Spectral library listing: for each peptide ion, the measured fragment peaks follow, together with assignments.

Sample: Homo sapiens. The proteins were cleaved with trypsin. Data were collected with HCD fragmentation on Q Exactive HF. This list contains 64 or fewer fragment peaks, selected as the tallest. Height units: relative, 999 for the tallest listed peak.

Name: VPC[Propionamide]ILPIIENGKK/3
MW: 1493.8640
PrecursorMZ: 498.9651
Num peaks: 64
110.072 457
116.071 84
120.081 999
128.107 96
129.102 716 y(1)-H2O
130.066 91
130.087 190 y(1)-NH3
136.076 394
147.113 291 y(1)
159.092 188
169.133 121 a(2)
173.129 137
175.119 365
183.150 184
185.165 223
186.124 106
197.128 109 b(2)
199.181 170
201.124 148
210.149 131
211.144 107
213.160 89
215.140 87
219.149 126
227.177 191
244.203 153
255.145 99
255.171 360
260.143 104
272.105 147
280.167 127
288.137 101
329.150 85
332.232 85 y(3)
337.214 189
344.705 89 y(6)²⁺
354.234 200
354.283 149
371.174 98 b(3)
371.302 203
375.693 123
385.190 354 int PC[Propionamide]I
420.741 85
440.783 179
446.276 240 y(4)
449.770 131 y(8)²⁺
465.942 90 y(12)³⁺
470.372 98
480.360 165
481.341 745
484.262 238 b(4)
502.806 98
557.306 170 y(5)-H2O
575.316 549 y(5)
595.329 107 int PC[Propionamide]ILP
597.344 867 b(5)
688.400 807 y(6)
694.396 94 b(6)
708.411 145 int PC[Propionamide]ILPI
750.387 194
785.419 281
801.491 152 y(7)
807.482 205 b(7)
898.535 310 y(8)
Confidence: 0.90